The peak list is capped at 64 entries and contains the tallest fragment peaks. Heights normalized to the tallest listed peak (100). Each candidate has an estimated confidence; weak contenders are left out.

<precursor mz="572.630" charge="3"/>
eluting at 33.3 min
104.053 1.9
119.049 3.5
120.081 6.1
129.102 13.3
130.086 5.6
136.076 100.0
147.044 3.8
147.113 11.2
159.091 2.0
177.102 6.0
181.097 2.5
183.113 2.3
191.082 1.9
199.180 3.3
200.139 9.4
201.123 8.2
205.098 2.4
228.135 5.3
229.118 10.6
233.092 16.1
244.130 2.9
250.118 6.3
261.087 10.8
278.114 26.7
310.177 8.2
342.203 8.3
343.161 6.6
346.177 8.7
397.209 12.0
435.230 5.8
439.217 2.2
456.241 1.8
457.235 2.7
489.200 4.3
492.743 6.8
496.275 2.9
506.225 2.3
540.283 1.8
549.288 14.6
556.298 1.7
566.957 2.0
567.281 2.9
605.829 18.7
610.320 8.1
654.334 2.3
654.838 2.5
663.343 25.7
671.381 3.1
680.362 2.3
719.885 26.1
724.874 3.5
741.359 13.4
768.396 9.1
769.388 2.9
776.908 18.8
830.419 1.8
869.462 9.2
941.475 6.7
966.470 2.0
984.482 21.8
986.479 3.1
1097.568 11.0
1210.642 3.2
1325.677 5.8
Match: YNIDLLDKMNVSYK
Confidence in the match: near certain
Mods: none; Formula: C77H122N18O24S; Theoretical neutral mass: 1714.8600 Da; Species: Cellulophaga lytica; Observed mass: 1714.868 Da
Fragment ions: 104.053: M immonium, 129.102: y1-H2O, 130.086: y1-NH3, 136.076: Y immonium, 147.113: y1, 200.139: internal-NI-CO, 201.123: internal-ID-CO, 228.135: internal-NI, 229.118: internal-ID, 244.130: internal-DK, 250.118: a2, 261.087: b2-NH3, 278.114: b2, 310.177: y2, 342.203: internal-IDL, 343.161: internal-NID, 397.209: y3, 435.230: y7++, 489.200: b4-NH3, 492.743: y8++, 496.275: y4, 506.225: b4, 540.283: y9-H2O++, 549.288: y9++, 566.957: parent-NH3+++, 605.829: y10++, 610.320: y5, 654.334: y11-H2O++, 654.838: y11-H2O++ isotope, 663.343: y11++, 719.885: y12++, 741.359: y6, 768.396: y13-NH3++, 776.908: y13++, 869.462: y7, 966.470: y8-H2O, 984.482: y8, 1097.568: y9, 1210.642: y10, 1325.677: y11

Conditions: The study's record names Cellulophaga lytica and Pseudosulfitobacter pseudonitzschiae. For digestion, trypsin was used. Instrument = Orbitrap Exploris 480; fragmentation = HCD.